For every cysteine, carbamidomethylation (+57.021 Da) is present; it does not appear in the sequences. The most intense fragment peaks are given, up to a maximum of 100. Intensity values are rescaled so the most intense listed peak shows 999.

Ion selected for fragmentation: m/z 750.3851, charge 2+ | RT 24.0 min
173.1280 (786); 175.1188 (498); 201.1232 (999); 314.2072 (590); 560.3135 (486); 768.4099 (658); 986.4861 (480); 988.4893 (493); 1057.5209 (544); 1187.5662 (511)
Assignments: 175.1188 (y1) | 560.3135 (y5) | 768.4099 (y7) | 986.4861 (y9) | 1057.5209 (y10) | 201.1232 (b2) | 314.2072 (b3) | 173.1280 (a2)
Sequence: SLIEAMSHAGITNR (near certain, 99%)
PTMs: none | Calculated mass: 1498.7562 Da | Explained intensity: 83% | Backbone bonds with an ion: 7 of 13 | Measured neutral mass: 1498.756 Da

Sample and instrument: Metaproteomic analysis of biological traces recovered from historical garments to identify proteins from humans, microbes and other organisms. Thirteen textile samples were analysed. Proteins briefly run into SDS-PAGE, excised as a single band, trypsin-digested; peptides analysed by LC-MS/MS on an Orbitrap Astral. The sample: material: biological traces on historical clothing; extract: SDS-PAGE single band, trypsin digest. Proteolysis: trypsin. Mass spectrometer used: Orbitrap Astral.